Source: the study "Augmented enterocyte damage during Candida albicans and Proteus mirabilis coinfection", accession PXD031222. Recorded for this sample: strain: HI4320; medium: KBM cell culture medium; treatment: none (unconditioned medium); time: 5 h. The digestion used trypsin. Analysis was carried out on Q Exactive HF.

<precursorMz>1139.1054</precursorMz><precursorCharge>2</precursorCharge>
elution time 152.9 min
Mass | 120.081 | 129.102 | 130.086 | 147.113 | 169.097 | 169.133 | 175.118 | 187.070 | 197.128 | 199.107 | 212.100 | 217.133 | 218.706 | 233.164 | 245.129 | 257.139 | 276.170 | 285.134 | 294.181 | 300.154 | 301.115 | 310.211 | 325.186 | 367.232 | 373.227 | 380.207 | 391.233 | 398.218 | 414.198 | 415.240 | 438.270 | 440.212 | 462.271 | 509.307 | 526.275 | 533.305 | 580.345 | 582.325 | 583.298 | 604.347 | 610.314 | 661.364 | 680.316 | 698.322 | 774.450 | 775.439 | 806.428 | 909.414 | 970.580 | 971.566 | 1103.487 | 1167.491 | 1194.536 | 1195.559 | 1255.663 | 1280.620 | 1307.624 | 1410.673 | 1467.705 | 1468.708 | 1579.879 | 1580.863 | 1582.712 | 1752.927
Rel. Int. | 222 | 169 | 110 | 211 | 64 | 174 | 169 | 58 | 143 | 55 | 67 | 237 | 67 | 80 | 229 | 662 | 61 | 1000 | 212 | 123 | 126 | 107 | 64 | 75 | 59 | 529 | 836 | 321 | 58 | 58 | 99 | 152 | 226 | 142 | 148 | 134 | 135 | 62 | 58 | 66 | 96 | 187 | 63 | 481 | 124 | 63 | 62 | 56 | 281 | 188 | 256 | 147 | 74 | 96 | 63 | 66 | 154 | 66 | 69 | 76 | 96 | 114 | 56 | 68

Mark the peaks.
120.081 imm. F, 129.102 y1-H2O, 130.086 y1-NH3, 147.113 y1, 169.097 int AP, 169.133 int PV-CO, 197.128 int PV, 212.100 int PN, 217.133 int PF-CO, 245.129 int PF, 257.139 a2, 276.170 y2-H2O, 285.134 b2, 294.181 y2, 301.115 int QGD, 310.211 int LPV, 325.186 int PNL, 367.232 int GLPV, 380.207 b3-H2O, 391.233 y3, 398.218 b3, 414.198 int IQGD, 438.270 int PVLGA, 440.212 int DPNL, 462.271 y4, 509.307 int PVLGAA, 526.275 b4, 533.305 y5, 583.298 b5, 604.347 y6, 610.314 int PNLDGL, 661.364 y7, 680.316 b6-H2O, 698.322 b6, 774.450 y8, 909.414 b8, 970.580 y10, 1194.536 b11, 1307.624 b12, 1579.879 y16

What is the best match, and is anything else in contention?
HFIQGDPNLDGLPVLGAAAPFK
Certainty: 99%
Alternative assignments: none in contention